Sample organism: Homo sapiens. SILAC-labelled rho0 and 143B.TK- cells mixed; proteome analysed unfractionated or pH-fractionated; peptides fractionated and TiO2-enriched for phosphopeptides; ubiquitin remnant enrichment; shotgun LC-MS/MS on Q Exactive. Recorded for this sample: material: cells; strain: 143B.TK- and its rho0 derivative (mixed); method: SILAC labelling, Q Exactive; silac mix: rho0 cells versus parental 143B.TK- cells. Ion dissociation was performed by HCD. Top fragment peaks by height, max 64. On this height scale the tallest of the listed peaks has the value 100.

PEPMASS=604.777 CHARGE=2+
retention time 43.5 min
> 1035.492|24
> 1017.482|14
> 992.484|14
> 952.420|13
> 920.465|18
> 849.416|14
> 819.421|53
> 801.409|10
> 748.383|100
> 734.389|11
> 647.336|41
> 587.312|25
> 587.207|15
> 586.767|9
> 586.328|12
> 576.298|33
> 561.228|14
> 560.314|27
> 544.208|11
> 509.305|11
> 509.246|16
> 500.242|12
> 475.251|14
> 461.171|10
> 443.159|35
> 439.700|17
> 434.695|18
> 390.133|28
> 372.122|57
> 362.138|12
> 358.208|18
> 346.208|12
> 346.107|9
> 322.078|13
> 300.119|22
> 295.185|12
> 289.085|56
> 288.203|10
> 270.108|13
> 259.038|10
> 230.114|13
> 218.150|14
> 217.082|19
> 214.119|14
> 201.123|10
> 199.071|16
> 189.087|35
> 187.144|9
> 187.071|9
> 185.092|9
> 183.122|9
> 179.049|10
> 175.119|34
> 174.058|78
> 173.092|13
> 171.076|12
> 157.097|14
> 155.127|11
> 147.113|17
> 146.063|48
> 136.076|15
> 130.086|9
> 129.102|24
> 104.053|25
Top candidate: (+42.01)-MDTATATEQAK, 0.99
PTMs: acetylation on the N-terminus; Formula: C48H81N13O21S; Bond coverage: 10 of 10; Source protein: Negative elongation factor E (NELFE, P18615); Protein's organism: Homo sapiens
Ions assigned:
> 1035.492|24 "y10"
> 1017.482|14 "y10-H2O"
> 992.484|14 "?"
> 952.420|13 "?"
> 920.465|18 "y9"
> 849.416|14 "?"
> 819.421|53 "y8"
> 801.409|10 "y8-H2O"
> 748.383|100 "y7"
> 734.389|11 "?"
> 647.336|41 "y6"
> 587.312|25 "?"
> 587.207|15 "?"
> 586.767|9 "?"
> 586.328|12 "?"
> 576.298|33 "y5"
> 561.228|14 "?"
> 560.314|27 "?"
> 544.208|11 "b5-H2O"
> 509.305|11 "?"
> 509.246|16 "y10-H2O 2+"
> 500.242|12 "?"
> 475.251|14 "y4"
> 461.171|10 "b4"
> 443.159|35 "b4-H2O"
> 439.700|17 "?"
> 434.695|18 "?"
> 390.133|28 "b3"
> 372.122|57 "b3-H2O"
> 362.138|12 "a3"
> 358.208|18 "?"
> 346.208|12 "y3"
> 346.107|9 "?"
> 322.078|13 "?"
> 300.119|22 "?"
> 295.185|12 "?"
> 289.085|56 "b2"
> 288.203|10 "?"
> 270.108|13 "?"
> 259.038|10 "?"
> 230.114|13 "?"
> 218.150|14 "y2"
> 217.082|19 "DT internal"
> 214.119|14 "?"
> 201.123|10 "y2-NH3"
> 199.071|16 "DT-H2O internal"
> 189.087|35 "DT-CO internal"
> 187.144|9 "?"
> 187.071|9 "?"
> 185.092|9 "?"
> 183.122|9 "?"
> 179.049|10 "?"
> 175.119|34 "?"
> 174.058|78 "b1"
> 173.092|13 "TA internal"
> 171.076|12 "?"
> 157.097|14 "?"
> 155.127|11 "?"
> 147.113|17 "y1"
> 146.063|48 "a1"
> 136.076|15 "?"
> 130.086|9 "y1-NH3"
> 129.102|24 "y1-H2O"
> 104.053|25 "immonium M"